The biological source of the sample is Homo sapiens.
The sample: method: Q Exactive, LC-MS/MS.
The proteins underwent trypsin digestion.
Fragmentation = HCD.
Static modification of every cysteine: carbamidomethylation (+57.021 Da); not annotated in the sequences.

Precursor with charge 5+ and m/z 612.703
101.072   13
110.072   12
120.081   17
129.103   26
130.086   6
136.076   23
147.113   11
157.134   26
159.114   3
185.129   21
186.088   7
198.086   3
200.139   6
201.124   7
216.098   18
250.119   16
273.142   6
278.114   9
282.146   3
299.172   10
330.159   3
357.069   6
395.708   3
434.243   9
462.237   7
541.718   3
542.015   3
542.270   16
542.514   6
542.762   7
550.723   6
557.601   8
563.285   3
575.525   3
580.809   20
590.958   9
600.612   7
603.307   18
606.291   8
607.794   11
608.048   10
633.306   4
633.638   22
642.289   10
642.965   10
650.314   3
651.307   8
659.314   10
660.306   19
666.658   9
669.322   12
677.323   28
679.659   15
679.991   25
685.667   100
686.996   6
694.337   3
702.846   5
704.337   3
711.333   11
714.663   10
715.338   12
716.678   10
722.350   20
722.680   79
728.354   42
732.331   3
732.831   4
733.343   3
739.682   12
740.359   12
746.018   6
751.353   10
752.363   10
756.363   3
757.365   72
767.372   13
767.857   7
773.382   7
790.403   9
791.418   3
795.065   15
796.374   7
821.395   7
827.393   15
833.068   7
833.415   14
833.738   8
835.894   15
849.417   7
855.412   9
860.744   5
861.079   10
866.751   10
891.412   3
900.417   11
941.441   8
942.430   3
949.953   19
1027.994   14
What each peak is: Imm-Q = 101.07, Imm-H = 110.07, y1-H2O = 129.10, y1-NH3 = 130.09, Imm-Y = 136.08, y1 = 147.11, a2 = 157.13, b2 = 185.13, AN internal = 186.09, TN-H2O internal = 198.09, y2-H2O = 200.14, y2-NH3 = 201.12, TN internal = 216.10, NY-CO internal = 250.12, NY internal = 278.11, b3-NH3 = 282.15, b3 = 299.17, a4 = 434.24, b4 = 462.24, y13^3 = 557.60, b5 = 563.29, y9^2 = 580.81, y14^3 = 600.61, y15^3 = 633.64, b6-H2O = 659.31, b6-NH3 = 660.31, y16^3 = 666.66, b6 = 677.32, y17^3 = 685.67, y11-NH3^2 = 694.34, y11^2 = 702.85, y18^3 = 728.35, y19^3 = 757.37, y12^2 = 767.37, b7-NH3 = 773.38, b7 = 790.40, y20^3 = 795.07, y13-NH3^2 = 827.39, y21^3 = 833.07, y13^2 = 835.89, y22^3 = 866.75, y14-H2O^2 = 891.41, y14^2 = 900.42, b17-H2O^2 = 941.44, y15^2 = 949.95, y17^2 = 1027.99
First choice: LANYTNLSQGVVEHEEDEESRRREAK (very high)
Modifications: none
Share of listed intensity explained: 58%
Backbone bonds with an ion: 16 of 25
Protein: Solute carrier family 12 member 7 (SLC12A7, Q9Y666)
Taxon: Homo sapiens
Order not shown by the fragments: L1-A2, E16-D17, E18-A25